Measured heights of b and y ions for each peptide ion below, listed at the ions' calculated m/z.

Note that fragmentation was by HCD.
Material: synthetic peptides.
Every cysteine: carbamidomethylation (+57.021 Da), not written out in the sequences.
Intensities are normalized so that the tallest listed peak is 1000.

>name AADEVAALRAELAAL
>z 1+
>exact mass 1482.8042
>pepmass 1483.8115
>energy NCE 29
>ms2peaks
628.294 94 = b7 / 741.378 75 = b8 / 856.525 41 = y8 / 897.479 149 = b9 / 968.516 37 = b10 / 1210.643 39 = b12 / 1226.710 1000 = y12 / 1281.680 61 = b13 / 1341.737 111 = y13 / 1352.717 160 = b14

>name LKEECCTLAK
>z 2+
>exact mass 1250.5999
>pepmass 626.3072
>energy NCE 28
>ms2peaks
147.113 128 = y1 / 218.150 139 = y2 / 242.186 274 = b2 / 331.234 36 = y3 / 371.229 115 = b3 / 432.282 31 = y4 / 461.194 15 = b7^2+ / 500.271 35 = b4 / 505.718 43 = y8^2+ / 517.736 11 = b8^2+ /
553.254 5 = b9^2+ / 569.765 653 = y9^2+ / 592.312 53 = y5 / 660.302 17 = b5 / 752.343 156 = y6 / 820.333 13 = b6 / 881.386 250 = y7 / 921.380 47 = b7 / 1010.428 1000 = y8 / 1034.464 69 = b8 /
1105.502 85 = b9 / 1138.523 24 = y9

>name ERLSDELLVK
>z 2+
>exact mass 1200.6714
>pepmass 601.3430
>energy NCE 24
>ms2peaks
147.113 490 = y1 / 246.181 493 = y2 / 286.151 32 = b2 / 359.265 85 = y3 / 422.214 136 = b7^2+ / 472.349 171 = y4 / 478.756 245 = b8^2+ / 528.290 79 = b9^2+ / 536.822 564 = y9^2+ / 730.337 214 = b6 /
843.421 451 = b7 / 916.535 78 = y8 / 956.505 1000 = b8 / 1055.573 703 = b9

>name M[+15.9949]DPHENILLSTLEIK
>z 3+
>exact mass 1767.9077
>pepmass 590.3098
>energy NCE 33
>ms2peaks
147.113 180 = y1 / 260.197 328 = y2 / 263.070 79 = b2 / 370.637 296 = b6^2+ / 389.239 114 = y3 / 427.179 172 = b7^2+ / 497.181 61 = b4 / 502.324 117 = y4 / 603.371 226 = y5 / 626.224 101 = b5 /
690.403 954 = y6 / 740.267 660 = b6 / 803.487 1000 = y7 / 853.351 951 = b7 / 916.571 218 = y8 / 966.435 309 = b8

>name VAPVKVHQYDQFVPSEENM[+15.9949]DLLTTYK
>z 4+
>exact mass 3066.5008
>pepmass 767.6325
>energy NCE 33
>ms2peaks
147.113 468 = y1 / 171.113 472 = b2 / 268.166 135 = b3 / 310.176 471 = y2 / 411.224 571 = y3 / 500.755 86 = y8^2+ / 512.271 1000 = y4 / 569.306 65 = b10^2+ / 625.356 705 = y5 / 633.336 398 = b11^2+ /
706.870 480 = b12^2+ / 738.440 417 = y6 / 756.404 190 = b13^2+ / 778.861 102 = y13^2+ / 828.395 72 = y14^2+ / 848.446 77 = b15^2+ / 853.467 673 = y7 / 1000.502 226 = y8 / 1034.510 65 = b18^2+ / 1114.545 202 = y9 /
1137.605 97 = b10 / 1412.732 124 = b12 / 1511.801 264 = b13

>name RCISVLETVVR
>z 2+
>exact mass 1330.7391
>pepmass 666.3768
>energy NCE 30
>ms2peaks
175.119 1000 = y1 / 317.139 49 = b2 / 429.729 75 = b7^2+ / 474.303 483 = y4 / 480.253 192 = b8^2+ / 517.255 46 = b4 / 588.326 53 = y10^2+ / 616.324 180 = b5 / 729.408 135 = b6 / 858.450 638 = b7 /
902.531 207 = y8 / 959.498 254 = b8 / 1015.615 159 = y9 / 1058.566 279 = b9 / 1157.635 465 = b10 / 1175.645 435 = y10